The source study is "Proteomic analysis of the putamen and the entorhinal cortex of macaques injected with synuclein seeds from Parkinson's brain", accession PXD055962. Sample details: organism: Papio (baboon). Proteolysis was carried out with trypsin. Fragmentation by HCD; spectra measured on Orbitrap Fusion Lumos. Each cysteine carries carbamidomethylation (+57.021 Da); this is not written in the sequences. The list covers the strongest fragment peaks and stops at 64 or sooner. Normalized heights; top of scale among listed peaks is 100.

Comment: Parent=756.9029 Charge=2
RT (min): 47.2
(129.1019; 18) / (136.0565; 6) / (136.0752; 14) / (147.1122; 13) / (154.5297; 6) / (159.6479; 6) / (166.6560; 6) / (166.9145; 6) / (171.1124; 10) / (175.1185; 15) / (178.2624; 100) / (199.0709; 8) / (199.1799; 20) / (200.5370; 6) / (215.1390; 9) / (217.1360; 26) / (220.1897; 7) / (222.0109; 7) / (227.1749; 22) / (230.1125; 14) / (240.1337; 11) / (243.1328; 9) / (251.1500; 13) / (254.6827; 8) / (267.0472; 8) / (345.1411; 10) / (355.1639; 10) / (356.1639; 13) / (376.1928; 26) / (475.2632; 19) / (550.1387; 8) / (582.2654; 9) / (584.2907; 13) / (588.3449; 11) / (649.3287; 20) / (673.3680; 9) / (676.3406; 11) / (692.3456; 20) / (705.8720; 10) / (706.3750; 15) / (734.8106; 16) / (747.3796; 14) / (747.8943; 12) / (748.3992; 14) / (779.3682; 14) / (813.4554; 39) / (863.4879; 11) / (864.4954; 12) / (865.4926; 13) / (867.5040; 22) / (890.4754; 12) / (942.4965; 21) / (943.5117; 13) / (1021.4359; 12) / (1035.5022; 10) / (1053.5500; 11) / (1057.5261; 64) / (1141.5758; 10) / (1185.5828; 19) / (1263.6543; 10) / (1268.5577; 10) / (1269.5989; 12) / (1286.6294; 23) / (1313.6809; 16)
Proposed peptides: {"LLTQDEGPALVSGGR": "99%"}
Precursor error: -2.1 ppm
Share of listed intensity explained: 36%
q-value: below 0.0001
Neutral mass: 1511.791 Da
Residues whose order the peaks leave open: G7-A9, S12-G14
Explained peaks: 175.1185: y1, 199.1799: a2, 227.1749: b2, 345.1411: internal TQD, 376.1928: y4, 475.2632: y5, 584.2907: y12-H2O++, 588.3449: y6, 747.8943: precursor-H2O++, 748.3992: precursor-H2O++ M+1, 813.4554: y9, 942.4965: y10, 1057.5261: y11, 1185.5828: y12, 1263.6543: b13-H2O, 1269.5989: y13-NH3, 1286.6294: y13